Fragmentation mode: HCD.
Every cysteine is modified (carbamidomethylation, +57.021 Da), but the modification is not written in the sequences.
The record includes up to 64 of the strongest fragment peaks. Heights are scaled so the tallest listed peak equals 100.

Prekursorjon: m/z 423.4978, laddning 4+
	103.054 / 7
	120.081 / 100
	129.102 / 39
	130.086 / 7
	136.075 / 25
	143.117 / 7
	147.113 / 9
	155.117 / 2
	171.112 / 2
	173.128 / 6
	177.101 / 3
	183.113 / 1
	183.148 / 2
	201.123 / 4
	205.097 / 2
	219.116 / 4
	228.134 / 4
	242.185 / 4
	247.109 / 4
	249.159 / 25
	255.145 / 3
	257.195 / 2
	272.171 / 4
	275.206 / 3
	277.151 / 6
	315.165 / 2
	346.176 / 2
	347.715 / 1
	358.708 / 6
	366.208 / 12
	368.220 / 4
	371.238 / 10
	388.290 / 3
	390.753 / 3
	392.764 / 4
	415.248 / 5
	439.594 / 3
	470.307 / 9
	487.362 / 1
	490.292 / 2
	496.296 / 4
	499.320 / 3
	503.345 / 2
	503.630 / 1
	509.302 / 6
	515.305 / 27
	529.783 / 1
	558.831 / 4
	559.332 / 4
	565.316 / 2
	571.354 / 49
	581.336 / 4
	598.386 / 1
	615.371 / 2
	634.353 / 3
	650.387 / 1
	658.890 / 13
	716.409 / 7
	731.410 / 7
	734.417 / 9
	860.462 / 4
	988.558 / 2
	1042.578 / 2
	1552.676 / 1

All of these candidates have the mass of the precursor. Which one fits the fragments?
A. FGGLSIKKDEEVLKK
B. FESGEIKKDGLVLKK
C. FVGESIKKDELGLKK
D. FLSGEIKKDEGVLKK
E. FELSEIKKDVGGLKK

Answer: A
Counting the matched b and y ions gives 13 for A, 5 for B, 4 for C, 5 for D and 4 for E.

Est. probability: 99%
Explained peaks:
imm F: 120.081
y1-H2O: 129.102
y1-NH3: 130.086
y1: 147.113
a2: 177.101
b2: 205.097
internal GGL: 228.134
y2-H2O: 257.195
y2: 275.206
internal GGLS: 315.165
y3: 388.290
y11^3: 439.594
y4: 487.362
y13^3: 496.296
y14^3: 515.305
b10-NH3^2: 529.783
y9^2: 558.831
y9^2 M+1: 559.332
y5-H2O: 598.386
y10^2: 615.371
y11-NH3^2: 650.387
y11^2: 658.890
y7: 860.462
y8: 988.558